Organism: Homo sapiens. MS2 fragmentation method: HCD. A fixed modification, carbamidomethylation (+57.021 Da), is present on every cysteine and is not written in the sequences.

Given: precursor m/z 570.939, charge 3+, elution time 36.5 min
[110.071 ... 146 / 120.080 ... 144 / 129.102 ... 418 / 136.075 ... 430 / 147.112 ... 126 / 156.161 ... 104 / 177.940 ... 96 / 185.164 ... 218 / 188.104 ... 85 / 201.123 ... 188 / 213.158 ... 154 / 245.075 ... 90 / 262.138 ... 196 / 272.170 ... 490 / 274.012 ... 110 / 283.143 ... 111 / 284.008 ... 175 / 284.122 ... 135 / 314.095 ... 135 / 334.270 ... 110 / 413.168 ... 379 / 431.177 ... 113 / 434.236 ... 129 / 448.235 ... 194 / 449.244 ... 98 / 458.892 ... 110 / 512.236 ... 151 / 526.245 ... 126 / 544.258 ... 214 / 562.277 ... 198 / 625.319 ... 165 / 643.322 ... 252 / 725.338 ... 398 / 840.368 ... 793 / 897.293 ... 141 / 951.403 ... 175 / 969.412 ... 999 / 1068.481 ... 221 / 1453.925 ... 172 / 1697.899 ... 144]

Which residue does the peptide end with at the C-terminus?
That is lysine (K).

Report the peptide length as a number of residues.
Peptide length = 15 residues.

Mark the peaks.
147.11 → y1
262.14 → y2
448.24 → y4
562.28 → y5
725.34 → y6
840.37 → y7
969.41 → y8
1068.48 → y9
213.16 → b2
544.26 → b5
643.32 → b6
129.10 → y1-H2O
951.40 → y8-H2O
526.25 → b5-H2O
625.32 → b6-H2O
185.16 → a2
245.08 → int ED
431.18 → int EDSV
136.08 → Y immonium

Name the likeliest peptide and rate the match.
1. VIEDSVVEDYNSVDK: 99%

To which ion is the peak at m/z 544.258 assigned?
The peak at m/z 544.258 belongs to b5, i.e. the first 5 residues (VIEDS), charge 1+.

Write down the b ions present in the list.
b2, b5 and b6.

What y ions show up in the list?
y1, y2, y4, y5, y6, y7, y8 and y9.

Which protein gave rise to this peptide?
Pogo transposable element with ZNF domain (POGZ, Q7Z3K3), residues 24 to 38.